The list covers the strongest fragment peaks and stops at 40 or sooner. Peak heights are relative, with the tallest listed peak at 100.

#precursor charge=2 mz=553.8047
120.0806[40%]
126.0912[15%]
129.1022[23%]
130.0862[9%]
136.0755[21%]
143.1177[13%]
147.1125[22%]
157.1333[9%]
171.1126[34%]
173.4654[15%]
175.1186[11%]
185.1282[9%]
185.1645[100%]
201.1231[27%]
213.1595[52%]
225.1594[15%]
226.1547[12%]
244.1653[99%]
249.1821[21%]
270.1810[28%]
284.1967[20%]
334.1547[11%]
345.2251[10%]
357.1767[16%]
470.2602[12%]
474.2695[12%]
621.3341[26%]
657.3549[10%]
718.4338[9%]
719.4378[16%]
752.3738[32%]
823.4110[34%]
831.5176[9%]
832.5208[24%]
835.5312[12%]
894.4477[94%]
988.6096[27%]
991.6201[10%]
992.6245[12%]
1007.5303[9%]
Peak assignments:
y1 +R: 175.12
y3 +GL: 345.23
y4 +E: 474.27
y5 +F: 621.33
y6 +M: 752.37
y7 +A: 823.41
y8 +A: 894.45
y9 +L: 1007.53
b2 +VL: 213.16
b3 +A: 284.20
a2: 185.16
internal GL-CO: 143.12
internal LA-CO: 157.13
internal GL: 171.11
internal LA: 185.13
F immonium: 120.08
Call: VLAAMFEGLR [near certain]
Mods: none; Precursor error: -0.5 ppm; Explained intensity: 52%

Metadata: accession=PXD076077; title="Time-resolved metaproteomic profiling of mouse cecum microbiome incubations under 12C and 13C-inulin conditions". Cleaved with trypsin. Setup: Orbitrap Fusion, HCD.